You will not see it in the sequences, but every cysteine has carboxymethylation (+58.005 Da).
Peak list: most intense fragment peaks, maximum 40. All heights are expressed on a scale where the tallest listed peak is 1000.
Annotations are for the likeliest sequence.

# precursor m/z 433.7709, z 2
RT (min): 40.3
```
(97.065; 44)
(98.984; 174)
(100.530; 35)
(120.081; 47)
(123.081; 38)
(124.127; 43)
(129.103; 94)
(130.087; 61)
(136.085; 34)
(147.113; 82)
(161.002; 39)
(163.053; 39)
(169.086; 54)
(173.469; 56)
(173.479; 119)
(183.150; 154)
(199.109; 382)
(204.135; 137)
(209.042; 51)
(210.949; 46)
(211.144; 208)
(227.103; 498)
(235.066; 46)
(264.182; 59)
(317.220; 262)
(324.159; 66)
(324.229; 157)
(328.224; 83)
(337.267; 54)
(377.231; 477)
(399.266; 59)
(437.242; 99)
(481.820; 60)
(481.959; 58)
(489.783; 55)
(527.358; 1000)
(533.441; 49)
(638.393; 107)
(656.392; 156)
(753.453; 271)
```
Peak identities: y1 +K = 147.113, y2 +G = 204.135, y3 +L = 317.220, y5 +PI = 527.358, y5++ = 264.182, y7 +PE = 753.453, y7++ = 377.231, b2 +IP = 211.144, b4 +EP = 437.242, y1-H2O = 129.103, y1-NH3 = 130.087, y6-H2O = 638.393, a2 = 183.150, int PE-CO = 199.109, int PE = 227.103, int PEP = 324.159, int PIL = 324.229
Sequence: IPEPILGK (firm, 99%)
Modified residues: none
Elemental formula: C41H71N9O11
Error: -0.1 ppm
Matched intensity: 74%
Bond coverage: 7 of 7
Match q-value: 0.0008
Precursor neutral mass: 865.527 Da

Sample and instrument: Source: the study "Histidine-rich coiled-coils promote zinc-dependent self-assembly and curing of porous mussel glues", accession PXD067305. Sample source (organism): Mytilus edulis. Digestion was done with trypsin. The data come from Orbitrap Fusion.